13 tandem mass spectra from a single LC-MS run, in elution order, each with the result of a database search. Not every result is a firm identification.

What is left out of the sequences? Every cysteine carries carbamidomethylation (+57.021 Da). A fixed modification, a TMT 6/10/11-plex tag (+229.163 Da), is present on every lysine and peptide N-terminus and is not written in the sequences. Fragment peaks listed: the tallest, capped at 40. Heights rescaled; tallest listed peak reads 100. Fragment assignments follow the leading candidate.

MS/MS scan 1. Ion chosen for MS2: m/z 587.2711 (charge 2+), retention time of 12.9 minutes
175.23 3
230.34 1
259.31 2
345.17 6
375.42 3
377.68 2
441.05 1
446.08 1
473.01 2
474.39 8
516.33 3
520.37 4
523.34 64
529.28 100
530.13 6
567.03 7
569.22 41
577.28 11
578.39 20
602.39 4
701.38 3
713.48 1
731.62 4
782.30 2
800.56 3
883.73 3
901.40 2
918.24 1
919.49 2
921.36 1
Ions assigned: 175.23 is y1, 375.42 is y3, 345.17 is b1, 474.39 is b2, 602.39 is y6-H3PO4, 731.62 is y7-H3PO4, 701.38 is b5-H3PO4, 800.56 is b6-H3PO4, 901.40 is b7-H3PO4, 578.39 is parent-H2O++
ID: DEAS(ph)SVTR (confidence 50%); or DEASS(ph)VTR (confidence 40%)
Observed mass: 1172.528 Da

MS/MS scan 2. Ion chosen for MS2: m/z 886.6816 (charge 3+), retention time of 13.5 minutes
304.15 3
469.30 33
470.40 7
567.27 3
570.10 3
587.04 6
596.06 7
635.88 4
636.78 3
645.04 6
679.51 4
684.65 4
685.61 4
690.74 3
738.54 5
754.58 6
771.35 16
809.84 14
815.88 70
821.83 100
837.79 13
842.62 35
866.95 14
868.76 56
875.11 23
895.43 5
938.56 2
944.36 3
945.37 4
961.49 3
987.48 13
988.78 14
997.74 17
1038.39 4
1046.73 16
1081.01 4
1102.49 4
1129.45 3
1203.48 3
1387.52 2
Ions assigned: 304.15 is y2, 771.35 is y6, 987.48 is y8, 1102.49 is y9, 1203.48 is y10, 1046.73 is y18++, 567.27 is b3, 645.04 is b10++, 944.36 is b15++, 1387.52 is y12-H3PO4, 875.11 is y15-H2O++, 988.78 is y17-H2O++, 1081.01 is y19-H3PO4++, 469.30 is b3-H3PO4, 961.49 is b7-H2O, 938.56 is b8-H3PO4, 596.06 is b10-H3PO4++, 635.88 is b10-H2O++, 679.51 is b11-H3PO4++, 837.79 is b14-H3PO4++, 895.43 is b15-H3PO4++, 997.74 is y18-H3PO4++ or y17++, 470.40 is b3-H3PO4 M+1
ID: GLS(ph)PNNSGHDS(ph)TDTDSNHEER (confidence 95%)
Mods: phosphorylation on S3 and phosphorylation on S11
Observed mass: 2657.023 Da
Stretches of unproven order: G1-S3, P4-D10, T14-D15, S16-E19, E20-R21

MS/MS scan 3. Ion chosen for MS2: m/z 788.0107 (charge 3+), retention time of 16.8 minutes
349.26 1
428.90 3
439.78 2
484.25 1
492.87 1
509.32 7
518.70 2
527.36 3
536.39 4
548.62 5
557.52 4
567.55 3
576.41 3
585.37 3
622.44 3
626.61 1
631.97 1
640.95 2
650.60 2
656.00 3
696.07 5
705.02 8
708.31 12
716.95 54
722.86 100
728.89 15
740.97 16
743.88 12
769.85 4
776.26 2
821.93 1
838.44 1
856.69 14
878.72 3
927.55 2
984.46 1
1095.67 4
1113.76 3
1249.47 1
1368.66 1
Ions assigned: 509.32 is y4, 622.44 is y5, 856.69 is y7, 428.90 is y7++, 1113.76 is y9, 650.60 is y11++, 1095.67 is y9-H2O, 518.70 is b8-H3PO4++, 576.41 is b9-H3PO4++, 705.02 is b11-H3PO4++, 878.72 is b14-H3PO4++
ID: GRNS(ph)ATS(ph)ADEQPHIGNYR (confidence 65%); or GRNS(ph)AT(ph)SADEQPHIGNYR (confidence 30%)
Observed mass: 2361.010 Da

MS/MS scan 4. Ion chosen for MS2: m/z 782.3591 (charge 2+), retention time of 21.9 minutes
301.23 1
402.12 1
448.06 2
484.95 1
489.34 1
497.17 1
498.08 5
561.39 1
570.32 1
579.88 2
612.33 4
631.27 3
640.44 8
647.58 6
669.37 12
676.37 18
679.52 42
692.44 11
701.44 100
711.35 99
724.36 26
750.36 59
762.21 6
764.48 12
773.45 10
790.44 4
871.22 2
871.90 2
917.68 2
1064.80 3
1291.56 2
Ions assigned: 647.58 is y5, 676.37 is b4, 917.68 is b6, 1064.80 is b7, 790.44 is y7-H3PO4, 773.45 is parent-H2O++
ID: AM(ox)LDQLM(ox)GTS(ph)R (confidence 65%); or AM(ox)LDQLM(ox)GT(ph)SR (confidence 20%)
Observed mass: 1562.704 Da

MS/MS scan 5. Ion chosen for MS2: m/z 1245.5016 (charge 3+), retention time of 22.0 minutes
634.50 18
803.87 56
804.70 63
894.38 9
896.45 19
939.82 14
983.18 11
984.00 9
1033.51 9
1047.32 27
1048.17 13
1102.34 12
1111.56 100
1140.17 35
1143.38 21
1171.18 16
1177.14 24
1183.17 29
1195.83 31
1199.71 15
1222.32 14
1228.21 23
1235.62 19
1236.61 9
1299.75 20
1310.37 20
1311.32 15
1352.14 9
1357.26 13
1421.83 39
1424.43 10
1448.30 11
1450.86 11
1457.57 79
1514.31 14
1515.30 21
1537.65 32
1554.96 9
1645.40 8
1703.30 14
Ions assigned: 894.38 is y7, 1310.37 is y11, 1457.57 is y12, 1514.31 is y13, 1143.38 is y20++, 1222.32 is y22++, 1033.51 is b9, 1235.62 is b11, 1450.86 is b14, 803.87 is b15++, 939.82 is b18++, 983.18 is b19++, 1047.32 is b20++, 1236.61 is b11 M+1, 1311.32 is y11 M+1
ID: TPSLSSSGSSDGGTRPSSSQQGFGDDEACS(ph)M(ox)DTN (confidence 50%); or TPSLSSSGSSDGGTRPSSSQQGFGDDEACSM(ox)DT(ph)N (confidence 20%); or TPSLSSSGSSDGGTRPSSS(ph)QQGFGDDEACSM(ox)DTN (confidence 5%); or something else (confidence 25%)
Observed mass: 3733.483 Da

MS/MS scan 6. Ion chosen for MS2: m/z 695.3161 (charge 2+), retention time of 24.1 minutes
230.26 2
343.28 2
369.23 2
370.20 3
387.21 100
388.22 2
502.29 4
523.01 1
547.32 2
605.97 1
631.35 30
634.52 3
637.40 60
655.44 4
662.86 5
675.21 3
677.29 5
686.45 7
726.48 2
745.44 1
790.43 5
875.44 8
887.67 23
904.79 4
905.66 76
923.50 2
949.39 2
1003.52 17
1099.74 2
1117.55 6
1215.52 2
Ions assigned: 387.21 is y3, 502.29 is y4, 343.28 is b1, 547.32 is b3, 634.52 is b4, 1003.52 is b7, 1215.52 is b9, 369.23 is y3-H2O, 370.20 is y3-NH3, 745.44 is y7-H3PO4, 949.39 is y9-H3PO4, 790.43 is b6-H3PO4, 905.66 is b7-H3PO4, 1117.55 is b9-H3PO4, 686.45 is parent-H2O++, 388.22 is y3 M+1
ID: LGFSSS(ph)DPDR (confidence 50%); or LGFSS(ph)SDPDR (confidence 40%); or LGFS(ph)SSDPDR (confidence 5%)
Observed mass: 1388.618 Da

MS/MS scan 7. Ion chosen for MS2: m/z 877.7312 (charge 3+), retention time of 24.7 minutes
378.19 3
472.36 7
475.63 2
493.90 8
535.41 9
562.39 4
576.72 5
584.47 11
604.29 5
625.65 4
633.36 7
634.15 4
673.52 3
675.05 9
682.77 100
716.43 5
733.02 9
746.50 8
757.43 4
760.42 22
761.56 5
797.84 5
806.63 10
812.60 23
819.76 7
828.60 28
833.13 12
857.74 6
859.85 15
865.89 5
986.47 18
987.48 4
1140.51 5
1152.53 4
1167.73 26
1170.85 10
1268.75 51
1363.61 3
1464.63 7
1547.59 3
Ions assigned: 562.39 is y5, 760.42 is y7, 986.47 is y9, 493.90 is y9++, 584.47 is y10++, 1363.61 is y12, 682.77 is y12++, 746.50 is y13++, 472.36 is b2, 757.43 is b5, 1140.51 is b8, 1268.75 is b9, 1464.63 is b11, 733.02 is b11++, 535.41 is y10-H3PO4++, 633.36 is y12-H3PO4++, 673.52 is y12-H2O++, 1547.59 is b12-H3PO4, 761.56 is y7 M+1, 987.48 is y9 M+1
ID: LEPSTS(ph)TDQPVT(ph)PEPTSQATR (confidence 65%); or LEPSTST(ph)DQPVT(ph)PEPTSQATR (confidence 15%); or LEPS(ph)TSTDQPVT(ph)PEPTSQATR (confidence 15%)
Observed mass: 2630.172 Da

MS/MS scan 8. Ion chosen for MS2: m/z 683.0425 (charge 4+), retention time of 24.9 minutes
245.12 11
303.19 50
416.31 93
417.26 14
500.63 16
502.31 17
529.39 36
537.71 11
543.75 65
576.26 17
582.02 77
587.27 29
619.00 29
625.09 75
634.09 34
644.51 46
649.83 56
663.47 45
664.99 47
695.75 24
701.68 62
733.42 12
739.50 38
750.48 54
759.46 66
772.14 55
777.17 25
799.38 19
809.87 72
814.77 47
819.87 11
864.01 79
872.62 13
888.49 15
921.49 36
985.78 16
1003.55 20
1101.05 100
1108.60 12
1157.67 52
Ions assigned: 303.19 is y2, 416.31 is y3, 529.39 is y4, 644.51 is y5, 759.46 is y6, 888.49 is y7, 1003.55 is y8, 502.31 is y8++, 799.38 is b9++, 864.01 is b10++, 921.49 is b11++, 985.78 is b12++, 1101.05 is b14++, 1157.67 is b15++, 537.71 is b6-H3PO4++, 750.48 is b9-H3PO4++, 872.62 is b11-H3PO4++, 1108.60 is b15-H3PO4++, 587.27 is b6++ or b1, 417.26 is y3 M+1
ID: KTS(ph)SDDES(ph)EEDEDDLLQR (confidence 40%); or KTSS(ph)DDES(ph)EEDEDDLLQR (confidence 35%); or KT(ph)SSDDES(ph)EEDEDDLLQR (confidence 10%); or KTS(ph)S(ph)DDESEEDEDDLLQR (confidence 5%)
Observed mass: 2728.141 Da

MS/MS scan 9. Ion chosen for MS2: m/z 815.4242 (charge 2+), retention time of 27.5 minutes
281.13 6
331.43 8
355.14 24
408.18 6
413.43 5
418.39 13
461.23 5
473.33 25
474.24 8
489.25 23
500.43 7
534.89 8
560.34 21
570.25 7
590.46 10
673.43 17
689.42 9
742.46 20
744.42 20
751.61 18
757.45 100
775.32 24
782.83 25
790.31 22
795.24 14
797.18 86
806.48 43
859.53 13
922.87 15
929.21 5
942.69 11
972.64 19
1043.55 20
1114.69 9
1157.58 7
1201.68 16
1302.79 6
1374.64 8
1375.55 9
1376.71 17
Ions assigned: 590.46 is y6, 689.42 is y7, 790.31 is y8, 331.43 is b1, 418.39 is b2, 489.25 is b3, 560.34 is b4, 673.43 is b5, 859.53 is y9-H3PO4, 972.64 is y10-H3PO4, 1043.55 is y11-H3PO4, 1114.69 is y12-H3PO4, 1201.68 is y13-H3PO4, 742.46 is b6-H3PO4, 942.69 is b8-H3PO4, 1157.58 is b11-H3PO4, 461.23 is a3, 806.48 is parent-H2O++
ID: TSAALS(ph)TVGSAISR (confidence 90%); or TSAALST(ph)VGSAISR (confidence 5%)
Mods: phosphorylation on S6
Observed mass: 1628.834 Da
Stretches of unproven order: G9-R14

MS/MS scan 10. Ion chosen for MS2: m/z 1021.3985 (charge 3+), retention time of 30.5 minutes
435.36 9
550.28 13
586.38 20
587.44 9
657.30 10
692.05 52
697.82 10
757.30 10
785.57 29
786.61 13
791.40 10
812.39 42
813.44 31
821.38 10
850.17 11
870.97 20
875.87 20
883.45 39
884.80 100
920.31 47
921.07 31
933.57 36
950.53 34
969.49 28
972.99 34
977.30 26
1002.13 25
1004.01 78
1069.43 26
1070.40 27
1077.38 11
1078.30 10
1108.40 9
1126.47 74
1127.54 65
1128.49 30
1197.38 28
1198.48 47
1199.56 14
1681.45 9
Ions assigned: 435.36 is y3, 550.28 is y4, 812.39 is y6, 883.45 is y7, 1069.43 is y9, 1126.47 is y10, 692.05 is y14++, 586.38 is b3, 657.30 is b4, 785.57 is b5, 933.57 is b15++, 969.49 is b7-H3PO4, 884.80 is b15-H3PO4++, 920.31 is b16-H3PO4++, 977.30 is b18-H3PO4++, 1077.38 is b20-H3PO4++, 587.44 is b3 M+1, 786.61 is b5 M+1, 1127.54 is y10 M+1
ID: VQEAQDS(ph)DS(ph)DSEGGAAGGEADM(ox)DFLR (confidence 35%); or VQEAQDSDS(ph)DS(ph)EGGAAGGEADM(ox)DFLR (confidence 30%); or VQEAQDS(ph)DSDS(ph)EGGAAGGEADM(ox)DFLR (confidence 30%)
Observed mass: 3061.174 Da

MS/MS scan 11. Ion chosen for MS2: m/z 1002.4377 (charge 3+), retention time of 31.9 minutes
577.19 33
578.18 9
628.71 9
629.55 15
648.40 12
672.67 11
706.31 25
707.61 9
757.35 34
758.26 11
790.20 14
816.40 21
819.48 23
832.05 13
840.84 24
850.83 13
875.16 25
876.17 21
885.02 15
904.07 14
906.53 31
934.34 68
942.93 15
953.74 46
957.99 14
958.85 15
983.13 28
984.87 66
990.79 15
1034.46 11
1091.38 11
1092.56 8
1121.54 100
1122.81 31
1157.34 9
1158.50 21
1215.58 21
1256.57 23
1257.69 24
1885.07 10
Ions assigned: 577.19 is y5, 706.31 is y6, 819.48 is y7, 906.53 is y8, 1034.46 is y9, 1121.54 is y10, 832.05 is y15++, 1157.34 is b7, 1256.57 is b8, 942.93 is b14++, 840.84 is b12-H2O++, 934.34 is b14-H2O++, 578.18 is y5 M+1
ID: YYEDLDEVSS(ph)TSSVSQSLESEDAR (confidence 45%); or YYEDLDEVSSTS(ph)SVSQSLESEDAR (confidence 15%); or YYEDLDEVS(ph)STSSVSQSLESEDAR (confidence 10%); or YYEDLDEVSST(ph)SSVSQSLESEDAR (confidence 10%); or something else (confidence 20%)
Observed mass: 3004.291 Da

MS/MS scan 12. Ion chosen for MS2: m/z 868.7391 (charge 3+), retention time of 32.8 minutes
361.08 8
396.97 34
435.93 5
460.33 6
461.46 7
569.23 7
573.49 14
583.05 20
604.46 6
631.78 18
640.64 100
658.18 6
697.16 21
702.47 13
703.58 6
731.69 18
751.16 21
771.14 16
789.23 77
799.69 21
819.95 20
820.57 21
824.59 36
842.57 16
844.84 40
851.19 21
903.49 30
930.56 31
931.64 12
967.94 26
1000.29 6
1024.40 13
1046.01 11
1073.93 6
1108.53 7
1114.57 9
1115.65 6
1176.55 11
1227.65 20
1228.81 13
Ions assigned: 361.08 is y3, 460.33 is y4, 573.49 is y5, 702.47 is y6, 930.56 is y8, 842.57 is y14++, 1046.01 is y17++, 396.97 is b4++, 461.46 is b5++, 583.05 is b7++, 640.64 is b8++, 697.16 is b9++, 1114.57 is y10-H3PO4, 1227.65 is y11-H3PO4, 731.69 is b10-H3PO4++, 789.23 is b11-H3PO4++, 1024.40 is b15-H3PO4++, 1073.93 is b16-H3PO4++, 703.58 is y6 M+1, 931.64 is y8 M+1, 1115.65 is y10-H3PO4 M+1, 1228.81 is y11-H3PO4 M+1
ID: QRYDENEDLS(ph)DVEEIVSVR (confidence 99%)
Mods: phosphorylation on S10
Observed mass: 2603.195 Da
Stretches of unproven order: Q1-R2, Y3-D4, N6-E7, S10-D11, V12-E13, S17-R19

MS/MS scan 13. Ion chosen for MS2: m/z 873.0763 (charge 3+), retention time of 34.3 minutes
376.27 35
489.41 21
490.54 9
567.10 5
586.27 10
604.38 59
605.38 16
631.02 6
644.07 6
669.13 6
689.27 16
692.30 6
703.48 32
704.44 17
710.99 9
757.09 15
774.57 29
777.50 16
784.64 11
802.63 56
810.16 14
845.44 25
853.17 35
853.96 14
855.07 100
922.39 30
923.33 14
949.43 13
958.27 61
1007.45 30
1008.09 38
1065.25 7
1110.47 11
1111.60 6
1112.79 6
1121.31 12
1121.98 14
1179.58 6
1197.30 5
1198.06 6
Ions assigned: 376.27 is y1, 489.41 is y2, 604.38 is y3, 703.48 is y4, 774.57 is y5, 845.44 is y6, 710.99 is y11++, 1110.47 is b8, 1197.30 is b9, 922.39 is b15++, 1007.45 is b17++, 1065.25 is b18++, 1121.31 is b19++, 1179.58 is b9-H2O, 958.27 is b16++ or b17-H3PO4++, 490.54 is y2 M+1, 605.38 is y3 M+1, 704.44 is y4 M+1, 1111.60 is b8 M+1
ID: GSM(ox)S(ph)DGSYSPDYSLAAVDLK (confidence 25%); or GS(ph)M(ox)SDGSYSPDYSLAAVDLK (confidence 20%); or GSM(ox)SDGS(ph)YSPDYSLAAVDLK (confidence 20%); or GSM(ox)SDGSYS(ph)PDYSLAAVDLK (confidence 10%); or something else (confidence 25%)
Observed mass: 2616.207 Da

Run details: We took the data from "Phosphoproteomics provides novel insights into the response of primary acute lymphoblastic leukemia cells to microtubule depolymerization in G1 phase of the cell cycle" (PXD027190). This sample is of Homo sapiens origin. Recorded for this sample: strain: ALL-5 primary acute lymphoblastic leukemia cells; material: cells (G1 phase, elutriated); health: acute lymphoblastic leukemia; medium: Iscove's Modified Dulbecco's Medium with supplements; extract: phosphopeptide enriched (TiO2 and Fe-NTA). Protease: trypsin. The instrument was Orbitrap Fusion Lumos. MS2 resolution: low (0.5 m/z tolerance).